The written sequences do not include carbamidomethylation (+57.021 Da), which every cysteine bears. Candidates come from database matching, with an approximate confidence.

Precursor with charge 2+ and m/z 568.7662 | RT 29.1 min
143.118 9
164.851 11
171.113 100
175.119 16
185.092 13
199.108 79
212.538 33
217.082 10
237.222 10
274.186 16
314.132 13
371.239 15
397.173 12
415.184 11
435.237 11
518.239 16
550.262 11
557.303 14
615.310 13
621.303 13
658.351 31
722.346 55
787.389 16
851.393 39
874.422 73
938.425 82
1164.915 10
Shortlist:
1) TPSETADLM[Oxidation]R (0.99)
PTMs: oxidation on M9; Formula: C45H77N13O19S; Monoisotopic mass: 1135.5179 Da; Intensity explained: 86%; Bond coverage: 8 of 9; Precursor neutral mass: 1135.518 Da; Residues whose order the peaks leave open: L8-M9
Fragment ions: 171.11 = a2+; 175.12 = y1+; 185.09 = internal PS; 199.11 = b2+; 217.08 = internal SE; 314.13 = internal PSE; 371.24 = y3-CH4SO+; 397.17 = b4-H2O+; 415.18 = b4+; 435.24 = y3+; 518.24 = y9++; 550.26 = y4+; 557.30 = y5-CH4SO+; 621.30 = y5+; 658.35 = y6-CH4SO+; 722.35 = y6+; 787.39 = y7-CH4SO+; 851.39 = y7+; 874.42 = y8-CH4SO+; 938.43 = y8+

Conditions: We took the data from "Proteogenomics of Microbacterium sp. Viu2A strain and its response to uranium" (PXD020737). This one is from Microbacterium sp. The peptides result from digestion with trypsin. For these measurements the instrument was Q Exactive HF.